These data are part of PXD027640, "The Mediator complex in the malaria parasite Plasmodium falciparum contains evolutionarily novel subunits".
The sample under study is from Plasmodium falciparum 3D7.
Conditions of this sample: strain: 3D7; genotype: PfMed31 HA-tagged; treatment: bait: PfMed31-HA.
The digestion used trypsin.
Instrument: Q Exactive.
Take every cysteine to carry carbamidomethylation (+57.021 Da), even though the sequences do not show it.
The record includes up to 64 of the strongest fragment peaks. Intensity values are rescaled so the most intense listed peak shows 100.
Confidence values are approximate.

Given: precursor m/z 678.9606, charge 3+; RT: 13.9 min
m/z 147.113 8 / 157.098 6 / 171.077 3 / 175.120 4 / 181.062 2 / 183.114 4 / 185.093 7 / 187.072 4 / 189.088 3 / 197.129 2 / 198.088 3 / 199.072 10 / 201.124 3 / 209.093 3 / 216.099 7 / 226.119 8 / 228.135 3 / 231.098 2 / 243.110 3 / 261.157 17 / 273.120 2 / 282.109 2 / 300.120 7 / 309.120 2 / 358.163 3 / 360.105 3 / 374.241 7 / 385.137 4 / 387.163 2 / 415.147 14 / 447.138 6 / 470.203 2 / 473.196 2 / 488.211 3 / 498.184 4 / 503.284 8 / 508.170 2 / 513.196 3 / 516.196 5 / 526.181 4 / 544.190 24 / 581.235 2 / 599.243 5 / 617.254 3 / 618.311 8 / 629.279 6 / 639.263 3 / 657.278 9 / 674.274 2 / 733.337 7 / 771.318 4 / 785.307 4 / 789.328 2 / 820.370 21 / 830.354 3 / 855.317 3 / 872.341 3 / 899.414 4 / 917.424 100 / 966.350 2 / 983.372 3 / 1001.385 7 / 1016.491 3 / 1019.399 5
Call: GSQNTEGESEVPSDDEINK
ID confidence: 99%
Close rivals: none
Monoisotopic mass: 2033.8662 Da
Mass error: -3.0 ppm
Source protein: High molecular weight rhoptry protein 2 (RhopH2, C0H571)
Residues: 130-148
Measured neutral mass: 2033.860 Da
Order taken from the database: G1-Q3, E8-E10
Fragment assignments:
147.113 → y1
157.098 → int PS-CO
185.093 → int PS
187.072 → int EG
197.129 → int VP
198.088 → int SQ-H2O
216.099 → int SQ
228.135 → int IN
231.098 → int TE
243.110 → int QN
261.157 → y2
273.120 → b3
282.109 → int PSD-H2O
300.120 → int PSD
358.163 → int DEI
360.105 → int DDE
374.241 → y3
387.163 → b4
415.147 → int PSDD
447.138 → int SDDE
470.203 → b5-H2O
488.211 → b5
503.284 → y4
544.190 → int PSDDE
599.243 → b6-H2O
617.254 → b6
618.311 → y5
657.278 → int PSDDEI
674.274 → b7
733.337 → y6
785.307 → b8-H2O
820.370 → y7
872.341 → b9-H2O
899.414 → y8-H2O
917.424 → y8
1001.385 → b10-H2O
1016.491 → y9
1019.399 → b10